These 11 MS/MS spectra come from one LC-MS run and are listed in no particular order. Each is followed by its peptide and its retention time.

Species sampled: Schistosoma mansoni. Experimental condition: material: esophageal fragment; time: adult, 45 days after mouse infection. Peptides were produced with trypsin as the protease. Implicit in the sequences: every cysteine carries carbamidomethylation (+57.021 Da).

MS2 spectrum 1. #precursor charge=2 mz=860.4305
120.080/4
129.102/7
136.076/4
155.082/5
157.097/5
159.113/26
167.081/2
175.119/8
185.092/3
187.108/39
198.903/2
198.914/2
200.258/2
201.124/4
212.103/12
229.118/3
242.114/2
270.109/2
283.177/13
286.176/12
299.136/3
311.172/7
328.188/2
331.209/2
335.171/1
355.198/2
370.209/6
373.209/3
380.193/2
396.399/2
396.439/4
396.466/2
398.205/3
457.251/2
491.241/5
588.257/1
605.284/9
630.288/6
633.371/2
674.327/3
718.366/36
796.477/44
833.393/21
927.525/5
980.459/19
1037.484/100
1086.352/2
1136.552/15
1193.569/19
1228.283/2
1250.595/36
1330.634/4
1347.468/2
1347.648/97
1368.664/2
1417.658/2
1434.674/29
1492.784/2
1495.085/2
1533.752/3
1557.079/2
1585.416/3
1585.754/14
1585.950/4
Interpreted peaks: 120.080 (imm(F)); 129.102 (internal GV-CO); 155.082 (internal PG); 157.097 (internal GV); 159.113 (a2); 167.081 (internal SP-H2O); 175.119 (y1); 185.092 (internal SP); 187.108 (b2); 201.124 (internal DI-CO); 212.103 (internal PGG); 229.118 (internal DI); 242.114 (internal SPG); 286.176 (b3); 299.136 (internal SPGG); 311.172 (internal PGGV); 331.209 (y3); 355.198 (b4-H2O); 373.209 (b4); 491.241 (y4); 588.257 (y5-NH3); 605.284 (y5); 674.327 (y13++); 718.366 (y6); 833.393 (y7); 980.459 (y8); 1037.484 (y9); 1136.552 (y10); 1193.569 (y11); 1250.595 (y12); 1347.648 (y13); 1417.658 (y14-NH3); 1434.674 (y14); 1533.752 (y15)
Peptide candidates:
1. SVVSPGGVGFDINCGVR	0.99
Retention time: 53.6 min

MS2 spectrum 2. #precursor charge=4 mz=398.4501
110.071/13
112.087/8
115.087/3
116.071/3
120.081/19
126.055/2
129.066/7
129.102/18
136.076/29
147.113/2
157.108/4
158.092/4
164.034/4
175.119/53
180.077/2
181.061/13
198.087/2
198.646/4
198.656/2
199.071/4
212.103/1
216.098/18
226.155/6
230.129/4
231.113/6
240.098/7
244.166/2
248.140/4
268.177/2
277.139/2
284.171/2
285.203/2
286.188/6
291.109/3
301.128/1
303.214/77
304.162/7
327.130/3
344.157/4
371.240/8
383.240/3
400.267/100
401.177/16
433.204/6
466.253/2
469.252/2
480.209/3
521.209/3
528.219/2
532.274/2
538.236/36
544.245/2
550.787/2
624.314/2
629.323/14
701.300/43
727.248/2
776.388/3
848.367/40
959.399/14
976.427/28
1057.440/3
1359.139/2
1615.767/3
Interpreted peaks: 110.071 (imm(H)); 112.087 (imm(R-NH3)); 120.081 (imm(F)); 136.076 (imm(Y)); 157.108 (y1-H2O); 158.092 (y1-NH3); 175.119 (y1); 198.087 (b2-H2O); 199.071 (b2-NH3); 216.098 (b2); 226.155 (internal PK); 285.203 (y2-H2O); 286.188 (y2-NH3); 301.128 (internal YH); 303.214 (y2); 327.130 (b3-NH3); 344.157 (b3); 383.240 (y3-NH3); 400.267 (y3); 401.177 (internal RED); 469.252 (y7++); 538.236 (internal HRED); 550.787 (y8++); 624.314 (y9++)
Peptide candidates:
1. SQQFYHREDPKR	0.99
Retention time: 19.6 min

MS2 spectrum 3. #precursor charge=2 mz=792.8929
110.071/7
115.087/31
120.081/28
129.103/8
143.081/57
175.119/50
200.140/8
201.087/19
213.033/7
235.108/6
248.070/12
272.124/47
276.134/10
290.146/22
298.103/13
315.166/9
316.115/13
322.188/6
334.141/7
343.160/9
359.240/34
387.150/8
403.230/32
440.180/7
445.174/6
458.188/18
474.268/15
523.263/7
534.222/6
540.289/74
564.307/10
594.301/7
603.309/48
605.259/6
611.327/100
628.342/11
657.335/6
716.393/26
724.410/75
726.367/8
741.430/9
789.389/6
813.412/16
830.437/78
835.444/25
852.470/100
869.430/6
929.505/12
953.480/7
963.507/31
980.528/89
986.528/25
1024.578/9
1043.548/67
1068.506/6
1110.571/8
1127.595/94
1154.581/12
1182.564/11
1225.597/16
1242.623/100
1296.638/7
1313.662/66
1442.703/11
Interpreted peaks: 110.071 (imm(H)); 115.087 (a2); 120.081 (imm(F)); 143.081 (b2); 175.119 (y1); 201.087 (internal AE); 272.124 (b3); 276.134 (internal FQ); 290.146 (y2); 298.103 (internal EAD-H2O); 315.166 (a4); 316.115 (internal EAD); 322.188 (internal LAH); 334.141 (internal ADF); 343.160 (b4); 387.150 (internal AEAD); 403.230 (y3); 440.180 (b5-H2O); 458.188 (b5); 523.263 (y4-NH3); 540.289 (y4); 564.307 (y9++); 594.301 (y5-NH3); 605.259 (b6); 611.327 (y5); 657.335 (y11++); 724.410 (y6); 835.444 (y7-NH3); 852.470 (y7); 963.507 (y8-NH3); 980.528 (y8); 1110.571 (y9-NH3); 1127.595 (y9); 1182.564 (b11); 1225.597 (y10-NH3); 1242.623 (y10); 1296.638 (y11-NH3); 1313.662 (y11); 1442.703 (y12)
Peptide candidates:
1. AAEADFQQLAHLDR	0.99
Retention time: 47.4 min

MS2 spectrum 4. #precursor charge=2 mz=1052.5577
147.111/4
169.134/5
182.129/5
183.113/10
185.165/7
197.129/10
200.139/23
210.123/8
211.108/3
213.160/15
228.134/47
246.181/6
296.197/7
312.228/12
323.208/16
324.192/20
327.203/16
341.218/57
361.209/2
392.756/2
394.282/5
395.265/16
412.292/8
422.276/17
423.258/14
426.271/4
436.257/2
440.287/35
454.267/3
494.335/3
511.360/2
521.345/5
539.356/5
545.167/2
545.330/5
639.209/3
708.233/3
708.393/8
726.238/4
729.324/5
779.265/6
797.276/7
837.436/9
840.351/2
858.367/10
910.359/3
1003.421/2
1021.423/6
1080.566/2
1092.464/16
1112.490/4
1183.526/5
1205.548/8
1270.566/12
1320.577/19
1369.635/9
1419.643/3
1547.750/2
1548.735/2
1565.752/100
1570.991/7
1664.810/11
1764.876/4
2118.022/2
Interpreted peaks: 147.111 (y1); 169.134 (internal VP-CO); 185.165 (internal VL-CO); 197.129 (internal VP); 200.139 (a2); 210.123 (b2-H2O); 211.108 (b2-NH3); 213.160 (internal VL); 228.134 (b2); 246.181 (y2); 296.197 (internal VVP); 312.228 (internal VLV); 323.208 (b3-H2O); 324.192 (b3-NH3); 341.218 (b3); 361.209 (y3); 395.265 (internal VVPV); 412.292 (a4); 422.276 (b4-H2O); 423.258 (b4-NH3); 440.287 (b4); 454.267 (internal PVVSA); 511.360 (a5); 521.345 (b5-H2O); 539.356 (b5); 545.330 (y5); 708.393 (y6); 837.436 (y7); 1112.490 (y9); 1183.526 (y10); 1270.566 (y11); 1369.635 (y12); 1547.750 (y14-H2O); 1548.735 (y14-NH3); 1565.752 (y14); 1664.810 (y15)
Peptide candidates:
1. QVLVVPVVSACDEYAIDVK	0.99
Retention time: 65.1 min

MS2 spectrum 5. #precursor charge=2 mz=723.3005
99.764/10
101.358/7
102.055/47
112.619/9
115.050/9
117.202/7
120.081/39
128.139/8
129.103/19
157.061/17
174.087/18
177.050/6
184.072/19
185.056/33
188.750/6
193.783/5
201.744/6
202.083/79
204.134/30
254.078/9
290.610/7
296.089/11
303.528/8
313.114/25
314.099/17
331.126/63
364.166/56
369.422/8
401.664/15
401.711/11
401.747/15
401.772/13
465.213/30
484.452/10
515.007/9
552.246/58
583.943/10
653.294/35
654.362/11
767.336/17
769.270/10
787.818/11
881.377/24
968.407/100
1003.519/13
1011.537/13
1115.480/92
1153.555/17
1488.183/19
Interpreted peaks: 102.055 (imm(E)); 120.081 (imm(F)); 129.103 (y1-H2O); 174.087 (a2); 184.072 (b2-H2O); 185.056 (b2-NH3); 202.083 (b2); 204.134 (y2); 313.114 (b3-H2O); 314.099 (b3-NH3); 331.126 (b3); 364.166 (y3); 465.213 (y4); 552.246 (y5); 653.294 (y6); 767.336 (y7); 881.377 (y8); 968.407 (y9); 1115.480 (y10)
Peptide candidates:
1. NSEFSNNTSTCGK	0.99
Retention time: 20.2 min

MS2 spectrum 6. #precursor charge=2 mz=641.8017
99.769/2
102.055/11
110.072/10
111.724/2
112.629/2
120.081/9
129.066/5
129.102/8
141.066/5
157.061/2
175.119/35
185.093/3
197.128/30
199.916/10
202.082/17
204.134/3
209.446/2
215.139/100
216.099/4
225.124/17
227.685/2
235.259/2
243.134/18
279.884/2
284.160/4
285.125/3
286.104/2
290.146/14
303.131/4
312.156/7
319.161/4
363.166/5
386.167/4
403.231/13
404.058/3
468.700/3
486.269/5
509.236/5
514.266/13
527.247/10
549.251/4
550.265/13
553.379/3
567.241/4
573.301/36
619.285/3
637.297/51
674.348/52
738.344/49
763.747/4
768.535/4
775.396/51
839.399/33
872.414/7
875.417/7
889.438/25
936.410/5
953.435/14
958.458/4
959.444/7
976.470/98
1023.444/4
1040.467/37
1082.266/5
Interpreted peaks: 102.055 (a1); 175.119 (y1); 202.082 (internal SN); 215.139 (a2); 216.099 (internal NT); 225.124 (b2-H2O); 243.134 (b2); 290.146 (y2); 303.131 (internal SNT); 312.156 (b3-H2O); 403.231 (y3); 486.269 (y4-CH4SO); 527.247 (b5-H2O); 550.265 (y4); 573.301 (y5-CH4SO); 619.285 (y5-H2O); 637.297 (y5); 674.348 (y6-CH4SO); 738.344 (y6); 775.396 (y7-CH4SO); 839.399 (y7); 889.438 (y8-CH4SO); 936.410 (y8-NH3); 953.435 (y8); 976.470 (y9-CH4SO); 1023.444 (y9-NH3); 1040.467 (y9)
Peptide candidates:
1. ELSNTTSM(ox)IDR	0.99
Retention time: 26.6 min

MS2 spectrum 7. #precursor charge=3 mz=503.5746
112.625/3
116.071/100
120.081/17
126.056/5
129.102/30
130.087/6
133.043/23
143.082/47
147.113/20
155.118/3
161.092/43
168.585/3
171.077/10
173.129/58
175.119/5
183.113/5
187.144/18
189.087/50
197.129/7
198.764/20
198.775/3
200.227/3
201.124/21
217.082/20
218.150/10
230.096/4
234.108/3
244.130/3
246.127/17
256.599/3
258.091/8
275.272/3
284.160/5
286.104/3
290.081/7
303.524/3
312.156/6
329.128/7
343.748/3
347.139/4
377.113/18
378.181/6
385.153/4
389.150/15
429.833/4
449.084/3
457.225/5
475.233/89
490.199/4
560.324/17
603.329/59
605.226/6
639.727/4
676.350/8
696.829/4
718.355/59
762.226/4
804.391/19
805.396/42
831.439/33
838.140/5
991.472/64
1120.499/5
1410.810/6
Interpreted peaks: 129.102 (y1-H2O); 130.087 (y1-NH3); 133.043 (imm(C(cam))); 147.113 (y1); 161.092 (a2); 171.077 (b2-H2O); 189.087 (b2); 201.124 (y2-NH3); 217.082 (internal SE); 218.150 (y2); 230.096 (internal PC-CO); 244.130 (internal DK); 258.091 (internal PC); 284.160 (b3-H2O); 290.081 (internal EC); 329.128 (internal PCA); 377.113 (internal SEC); 378.181 (y3); 389.150 (internal CLD); 457.225 (y4-H2O); 475.233 (y4); 490.199 (internal LSEC); 603.329 (y5); 718.355 (y6); 831.439 (y7); 991.472 (y8)
Peptide candidates:
1. STLSECLDKPCAK	0.99
Retention time: 29.4 min

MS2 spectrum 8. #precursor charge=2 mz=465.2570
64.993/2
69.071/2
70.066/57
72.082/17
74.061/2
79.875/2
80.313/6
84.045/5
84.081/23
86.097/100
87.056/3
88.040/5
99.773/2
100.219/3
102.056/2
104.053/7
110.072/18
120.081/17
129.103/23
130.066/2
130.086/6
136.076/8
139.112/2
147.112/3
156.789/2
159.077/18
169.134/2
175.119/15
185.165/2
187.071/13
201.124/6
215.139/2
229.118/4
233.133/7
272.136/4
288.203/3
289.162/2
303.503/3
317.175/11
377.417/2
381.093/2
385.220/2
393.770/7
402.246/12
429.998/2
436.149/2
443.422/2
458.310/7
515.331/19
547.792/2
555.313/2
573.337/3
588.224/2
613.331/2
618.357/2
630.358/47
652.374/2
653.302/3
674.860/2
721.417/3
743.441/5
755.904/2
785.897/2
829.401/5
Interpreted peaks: 86.097 (imm(L/I)); 87.056 (imm(N)); 88.040 (a1); 159.077 (a2); 175.119 (y1); 187.071 (b2); 201.124 (internal LD-CO); 229.118 (internal LD); 272.136 (y2-NH3); 289.162 (y2); 385.220 (y3-NH3); 402.246 (y3); 515.331 (y4); 613.331 (y5-NH3); 630.358 (y5); 743.441 (y6)
Peptide candidates:
1. DALDIINR	0.99
Retention time: 48.4 min

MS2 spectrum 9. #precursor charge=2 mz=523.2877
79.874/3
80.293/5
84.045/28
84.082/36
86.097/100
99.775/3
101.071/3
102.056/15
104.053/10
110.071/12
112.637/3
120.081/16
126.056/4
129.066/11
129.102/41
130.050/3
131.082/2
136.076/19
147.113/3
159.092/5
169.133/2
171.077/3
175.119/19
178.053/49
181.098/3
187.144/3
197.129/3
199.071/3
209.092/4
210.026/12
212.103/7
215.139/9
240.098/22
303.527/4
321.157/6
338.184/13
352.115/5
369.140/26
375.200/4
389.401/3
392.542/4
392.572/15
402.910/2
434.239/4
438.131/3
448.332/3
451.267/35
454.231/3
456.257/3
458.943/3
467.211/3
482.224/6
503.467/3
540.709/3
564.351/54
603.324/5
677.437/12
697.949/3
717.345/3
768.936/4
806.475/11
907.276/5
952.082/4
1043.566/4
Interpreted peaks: 84.045 (a1); 86.097 (imm(L/I)); 101.071 (imm(Q)); 102.056 (imm(E)); 136.076 (imm(Y)); 175.119 (y1); 212.103 (a2); 240.098 (b2); 321.157 (y2-NH3); 338.184 (y2); 352.115 (b3-NH3); 369.140 (b3); 434.239 (y3-NH3); 451.267 (y3); 454.231 (a4); 482.224 (b4); 564.351 (y4); 677.437 (y5); 806.475 (y6)
Peptide candidates:
1. (pyro)-QQEIILYR	0.99
Retention time: 58.0 min

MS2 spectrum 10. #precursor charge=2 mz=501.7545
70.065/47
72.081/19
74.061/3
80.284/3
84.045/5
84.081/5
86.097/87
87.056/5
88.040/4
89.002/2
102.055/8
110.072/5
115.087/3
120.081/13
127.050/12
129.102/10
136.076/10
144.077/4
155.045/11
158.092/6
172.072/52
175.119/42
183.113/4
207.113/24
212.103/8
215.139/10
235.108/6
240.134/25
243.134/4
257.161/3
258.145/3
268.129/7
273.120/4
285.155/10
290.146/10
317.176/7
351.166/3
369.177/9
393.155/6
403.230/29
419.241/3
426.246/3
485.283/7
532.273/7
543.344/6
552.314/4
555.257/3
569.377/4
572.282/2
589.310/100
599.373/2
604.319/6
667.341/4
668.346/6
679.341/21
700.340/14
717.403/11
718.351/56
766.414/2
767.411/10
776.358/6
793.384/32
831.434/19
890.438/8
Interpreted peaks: 84.045 (imm(E-H2O)); 86.097 (imm(L/I)); 87.056 (imm(N)); 88.040 (imm(D)); 102.055 (imm(E)); 144.077 (a2); 155.045 (b2-NH3); 158.092 (y1-NH3); 172.072 (b2); 175.119 (y1); 215.139 (internal LE-CO); 243.134 (internal LE); 257.161 (a3); 268.129 (b3-NH3); 273.120 (y2-NH3); 285.155 (b3); 290.146 (y2); 351.166 (y5-NH3++); 403.230 (y3); 572.282 (y4-NH3); 589.310 (y4); 700.340 (y5-H2O); 718.351 (y5); 831.434 (y6)
Peptide candidates:
1. GNLEWLDR	0.99
Retention time: 48.1 min

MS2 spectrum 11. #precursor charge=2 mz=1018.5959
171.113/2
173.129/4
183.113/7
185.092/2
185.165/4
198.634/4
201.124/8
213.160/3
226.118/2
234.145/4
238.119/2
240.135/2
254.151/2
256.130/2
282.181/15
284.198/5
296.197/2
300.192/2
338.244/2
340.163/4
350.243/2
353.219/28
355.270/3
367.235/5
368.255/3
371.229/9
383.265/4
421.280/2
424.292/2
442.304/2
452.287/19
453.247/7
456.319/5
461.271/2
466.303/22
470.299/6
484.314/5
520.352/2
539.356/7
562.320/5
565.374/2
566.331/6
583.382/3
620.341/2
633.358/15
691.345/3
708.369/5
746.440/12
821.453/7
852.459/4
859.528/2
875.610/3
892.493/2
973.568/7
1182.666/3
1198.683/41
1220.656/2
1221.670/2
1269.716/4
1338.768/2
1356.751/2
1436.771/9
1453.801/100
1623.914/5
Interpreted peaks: 171.113 (internal LG); 173.129 (a2); 183.113 (b2-H2O); 185.092 (internal PS); 185.165 (internal VL-CO); 201.124 (b2); 213.160 (internal VL); 226.118 (internal PQ); 234.145 (y2); 238.119 (internal PSA-H2O); 256.130 (internal PSA); 282.181 (b3-H2O); 284.198 (internal LGL); 300.192 (b3); 340.163 (internal PQN); 371.229 (internal TVLG); 383.265 (internal VLGL); 442.304 (a5); 452.287 (b5-H2O); 453.247 (internal PQNL); 461.271 (y4); 470.299 (b5); 562.320 (y5); 565.374 (b6-H2O); 566.331 (internal PQNLI); 583.382 (b6); 633.358 (y6); 746.440 (y7); 859.528 (y8); 973.568 (y9); 1198.683 (y11); 1269.716 (y12); 1356.751 (y13); 1436.771 (y14-NH3); 1453.801 (y14); 1623.914 (y16)
Peptide candidates:
1. VTVLGLPSAPQNLIATNLSK	0.99
Retention time: 68.1 min